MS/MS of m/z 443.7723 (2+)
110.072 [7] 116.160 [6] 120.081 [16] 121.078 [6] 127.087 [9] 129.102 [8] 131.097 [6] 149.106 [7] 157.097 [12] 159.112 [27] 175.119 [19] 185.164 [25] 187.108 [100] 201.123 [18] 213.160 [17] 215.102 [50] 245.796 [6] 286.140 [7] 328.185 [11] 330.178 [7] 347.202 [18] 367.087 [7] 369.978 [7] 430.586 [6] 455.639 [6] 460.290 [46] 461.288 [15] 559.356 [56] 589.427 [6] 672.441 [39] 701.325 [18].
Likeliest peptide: DVIVIATR (0.99)
PTMs: none
Elemental formula: C39H71N11O12
Theoretical neutral mass: 885.5284 Da
Mass error: +1.9 ppm
Share of listed intensity explained: 66%
Backbone bonds with an ion: 5 of 7
Source protein: 40S ribosomal protein S7 (LOC112276175, A0A2K1IJW1)
Residues: 212-219
Taxon: Physcomitrium patens
Peak annotations:
175.12	y1
347.20	y3
460.29	y4
559.36	y5
672.44	y6
215.10	b2
328.19	b3
330.18	y3-NH3
187.11	a2
185.16	VI-CO internal
213.16	VI internal

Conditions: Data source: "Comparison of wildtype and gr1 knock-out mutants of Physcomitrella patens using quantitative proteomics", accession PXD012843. Sampled organism(s): Physcomitrium patens. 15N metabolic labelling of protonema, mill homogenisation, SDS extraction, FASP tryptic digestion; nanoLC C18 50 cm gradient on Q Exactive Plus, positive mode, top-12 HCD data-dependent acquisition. Recorded for this sample: material: protonema; treatment: high light; time: 1 h; mixed genotypes: wild type background (plastid roGFP2 sensor line) and gr1 knockout. Digest: trypsin. Precursor fragmentation: HCD.